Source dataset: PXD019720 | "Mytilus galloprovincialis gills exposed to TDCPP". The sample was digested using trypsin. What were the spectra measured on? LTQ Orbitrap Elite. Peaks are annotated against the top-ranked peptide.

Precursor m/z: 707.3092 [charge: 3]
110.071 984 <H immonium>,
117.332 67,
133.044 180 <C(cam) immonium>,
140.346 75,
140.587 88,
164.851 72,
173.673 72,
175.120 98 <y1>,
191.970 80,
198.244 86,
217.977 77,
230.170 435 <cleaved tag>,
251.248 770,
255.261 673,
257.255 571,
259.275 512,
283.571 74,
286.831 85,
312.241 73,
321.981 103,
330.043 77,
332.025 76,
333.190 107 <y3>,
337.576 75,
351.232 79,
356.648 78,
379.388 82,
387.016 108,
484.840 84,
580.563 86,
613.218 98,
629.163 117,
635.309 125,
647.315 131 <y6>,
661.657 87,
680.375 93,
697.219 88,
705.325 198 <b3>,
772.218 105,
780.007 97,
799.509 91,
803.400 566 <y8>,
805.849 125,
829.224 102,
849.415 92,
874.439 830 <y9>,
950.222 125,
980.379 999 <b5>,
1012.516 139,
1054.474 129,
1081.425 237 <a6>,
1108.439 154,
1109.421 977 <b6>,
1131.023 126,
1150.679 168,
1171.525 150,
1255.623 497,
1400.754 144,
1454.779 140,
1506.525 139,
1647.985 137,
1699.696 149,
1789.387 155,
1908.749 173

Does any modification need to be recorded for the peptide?
Yes: a TMT 6/10/11-plex tag on the N-terminus, carbamidomethylation on C2 and carbamidomethylation on C4.

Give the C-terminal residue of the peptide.
Arginine, symbol R.

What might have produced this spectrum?
[TMT6plex]-WC[Carbamidomethyl]EC[Carbamidomethyl]DEHAGVQGEASR
Posterior probability: 99%
Alternatives: n/a